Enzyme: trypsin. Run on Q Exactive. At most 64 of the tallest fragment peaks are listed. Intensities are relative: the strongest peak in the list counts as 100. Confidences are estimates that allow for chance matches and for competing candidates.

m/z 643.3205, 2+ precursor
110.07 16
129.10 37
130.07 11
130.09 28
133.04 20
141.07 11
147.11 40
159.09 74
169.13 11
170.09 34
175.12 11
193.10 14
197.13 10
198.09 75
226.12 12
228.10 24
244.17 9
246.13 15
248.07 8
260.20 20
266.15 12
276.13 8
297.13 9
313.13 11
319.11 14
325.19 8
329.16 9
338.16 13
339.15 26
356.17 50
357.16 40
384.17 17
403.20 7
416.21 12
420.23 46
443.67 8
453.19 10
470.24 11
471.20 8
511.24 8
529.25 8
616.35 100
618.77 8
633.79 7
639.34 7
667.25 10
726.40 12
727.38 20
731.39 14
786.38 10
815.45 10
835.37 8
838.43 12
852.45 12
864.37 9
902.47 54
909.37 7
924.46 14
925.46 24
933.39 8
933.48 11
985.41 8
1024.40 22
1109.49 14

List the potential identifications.
[Delta:H(2)C(2)]-NGWSAQPVC[Carbamidomethyl]IK (strong)

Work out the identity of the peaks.
| m/z | ion |
|---|---|
| 147.11 | y1 |
| 260.20 | y2 |
| 420.23 | y3 |
| 616.35 | y5 |
| 815.45 | y7 |
| 902.47 | y8 |
| 141.07 | b1 |
| 198.09 | b2 |
| 384.17 | b3 |
| 471.20 | b4 |
| 129.10 | y1-H2O |
| 130.09 | y1-NH3 |
| 403.20 | y3-NH3 |
| 727.38 | y6-NH3 |
| 453.19 | b4-H2O |
| 170.09 | a2 |
| 356.17 | a3 |
| 169.13 | internal PV-CO |
| 197.13 | internal PV |
| 226.12 | internal QP |
| 325.19 | internal QPV |
| 357.16 | internal PVC[Carbamidomethyl] |
| 470.24 | internal PVC[Carbamidomethyl]I |
| 133.04 | imm. C(cam) |
| 159.09 | imm. W |

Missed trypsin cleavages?
Missed sites: 0.